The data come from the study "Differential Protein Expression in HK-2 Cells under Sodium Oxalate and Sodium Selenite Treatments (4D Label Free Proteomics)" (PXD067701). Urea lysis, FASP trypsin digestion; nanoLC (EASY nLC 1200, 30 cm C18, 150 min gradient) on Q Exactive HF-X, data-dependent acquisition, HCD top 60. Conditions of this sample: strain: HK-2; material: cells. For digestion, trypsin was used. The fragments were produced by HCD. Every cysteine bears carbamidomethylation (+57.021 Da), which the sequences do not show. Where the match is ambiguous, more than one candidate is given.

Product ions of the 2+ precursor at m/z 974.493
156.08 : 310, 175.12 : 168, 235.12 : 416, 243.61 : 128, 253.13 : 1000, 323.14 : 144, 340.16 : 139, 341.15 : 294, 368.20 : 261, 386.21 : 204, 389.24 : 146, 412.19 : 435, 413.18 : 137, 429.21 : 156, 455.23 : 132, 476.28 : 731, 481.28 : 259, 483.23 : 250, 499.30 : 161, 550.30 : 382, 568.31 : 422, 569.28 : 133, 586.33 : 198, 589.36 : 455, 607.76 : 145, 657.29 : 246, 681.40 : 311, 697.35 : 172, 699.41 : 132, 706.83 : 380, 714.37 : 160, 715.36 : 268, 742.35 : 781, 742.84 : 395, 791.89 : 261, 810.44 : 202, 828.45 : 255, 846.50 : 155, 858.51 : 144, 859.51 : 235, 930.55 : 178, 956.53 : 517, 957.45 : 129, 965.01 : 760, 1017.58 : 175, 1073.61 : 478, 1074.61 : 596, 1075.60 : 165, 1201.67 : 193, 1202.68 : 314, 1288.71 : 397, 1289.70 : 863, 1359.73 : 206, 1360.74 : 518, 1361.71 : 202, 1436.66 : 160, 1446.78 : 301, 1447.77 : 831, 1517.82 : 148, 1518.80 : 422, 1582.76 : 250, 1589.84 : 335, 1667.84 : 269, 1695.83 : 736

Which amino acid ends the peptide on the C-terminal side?
The residue is histidine (H).

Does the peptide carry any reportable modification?
No, none to report.

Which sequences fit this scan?
RTCEEHQLCVVAVLPH - 0.99

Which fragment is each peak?
156.08 [y1], 253.13 [y2], 568.31 [y10(2+)], 607.76 [b9(2+)], 657.29 [b10(2+)], 706.83 [b11(2+)], 742.35 [b12(2+)], 1582.76 [b13], 791.89 [b13(2+)], 1695.83 [b14], 235.12 [y2-H2O]

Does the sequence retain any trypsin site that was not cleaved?
The number of missed sites is 1: after R1.

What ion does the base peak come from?
m/z 253.13: y2, the last 2 residues (PH), charge 1+.

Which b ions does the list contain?
b9, b10, b11, b12, b13 and b14.